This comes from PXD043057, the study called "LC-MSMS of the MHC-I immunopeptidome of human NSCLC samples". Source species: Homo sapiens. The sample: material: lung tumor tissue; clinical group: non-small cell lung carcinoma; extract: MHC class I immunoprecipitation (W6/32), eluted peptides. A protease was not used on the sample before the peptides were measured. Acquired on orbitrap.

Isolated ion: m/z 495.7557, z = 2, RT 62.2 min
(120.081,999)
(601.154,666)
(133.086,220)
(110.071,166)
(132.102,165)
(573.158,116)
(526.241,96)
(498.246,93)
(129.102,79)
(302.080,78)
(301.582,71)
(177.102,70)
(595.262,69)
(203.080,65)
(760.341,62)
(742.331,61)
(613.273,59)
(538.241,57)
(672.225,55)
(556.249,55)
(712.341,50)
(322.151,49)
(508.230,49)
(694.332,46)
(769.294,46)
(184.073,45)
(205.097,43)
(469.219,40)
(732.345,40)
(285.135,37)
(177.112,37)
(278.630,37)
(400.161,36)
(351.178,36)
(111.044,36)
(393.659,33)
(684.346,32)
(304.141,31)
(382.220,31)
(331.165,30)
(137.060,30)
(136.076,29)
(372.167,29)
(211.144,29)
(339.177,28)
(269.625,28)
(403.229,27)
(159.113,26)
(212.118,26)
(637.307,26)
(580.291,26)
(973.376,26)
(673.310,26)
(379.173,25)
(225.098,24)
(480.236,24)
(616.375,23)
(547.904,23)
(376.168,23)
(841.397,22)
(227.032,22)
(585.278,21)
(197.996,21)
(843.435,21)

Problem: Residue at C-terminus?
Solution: L/I, leucine or isoleucine.

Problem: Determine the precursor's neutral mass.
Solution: 989.497 Da, which is the difference m/z − 1.00728 multiplied by 2.

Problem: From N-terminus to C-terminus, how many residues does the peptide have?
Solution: The peptide has 9 residues.

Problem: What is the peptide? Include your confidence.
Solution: FGPSHFSVL, very high

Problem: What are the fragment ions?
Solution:
  110.07 Imm-H
  120.08 Imm-F
  132.10 y1
  177.10 a2
  205.10 b2
  304.14 internal-PSH-H2O
  322.15 internal-PSH
  372.17 internal-SHF
  379.17 internal-GPSH
  469.22 internal-PSHF
  498.25 a5
  508.23 b5-H2O
  526.24 b5
  556.25 internal-PSHFS
  673.31 b6
  732.35 a7
  742.33 b7-H2O
  760.34 b7
  841.40 b8-H2O
  843.44 y8